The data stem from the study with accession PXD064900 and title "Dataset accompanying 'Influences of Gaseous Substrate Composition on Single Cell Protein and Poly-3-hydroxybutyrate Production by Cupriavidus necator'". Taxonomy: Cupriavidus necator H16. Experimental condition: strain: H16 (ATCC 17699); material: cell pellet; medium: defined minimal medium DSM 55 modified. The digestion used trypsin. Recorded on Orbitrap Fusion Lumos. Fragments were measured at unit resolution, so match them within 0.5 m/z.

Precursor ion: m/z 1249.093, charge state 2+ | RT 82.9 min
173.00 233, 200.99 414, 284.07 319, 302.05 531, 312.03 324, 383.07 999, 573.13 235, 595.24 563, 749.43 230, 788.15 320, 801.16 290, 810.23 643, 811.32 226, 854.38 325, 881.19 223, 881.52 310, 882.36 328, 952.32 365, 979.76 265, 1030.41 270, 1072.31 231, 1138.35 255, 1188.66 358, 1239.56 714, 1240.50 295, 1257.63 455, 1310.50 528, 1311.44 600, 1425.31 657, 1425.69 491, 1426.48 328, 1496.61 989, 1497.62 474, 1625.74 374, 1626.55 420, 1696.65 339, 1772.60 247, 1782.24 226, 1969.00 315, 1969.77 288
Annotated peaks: 173.00 -> a2, 200.99 -> b2, 284.07 -> b3-18, 302.05 -> b3, 383.07 -> b4-18, 595.24 -> y5, 801.16 -> b8, 810.23 -> y7, 811.32 -> y7 iso1, 854.38 -> b9-18, 881.52 -> y8, 952.32 -> y9, 1072.31 -> b11, 1138.35 -> y11, 1239.56 -> y12, 1310.50 -> y13, 1425.69 -> y14, 1496.61 -> y15, 1497.62 -> y15 iso1, 1625.74 -> y16, 1626.55 -> y16 iso1, 1696.65 -> y17
Likeliest peptide: TVTVQGSQAEADATGEAASQGYVTR 0.99
Modified residues: none
Molecular formula: C102H165N31O42
Calculated mass: 2496.1728 Da
Matched intensity: 63%
Precursor neutral mass: 2496.171 Da
Residues the ladder does not order: T1-V2, V4-Q8, G15-E16, S19-Q20, G21-R25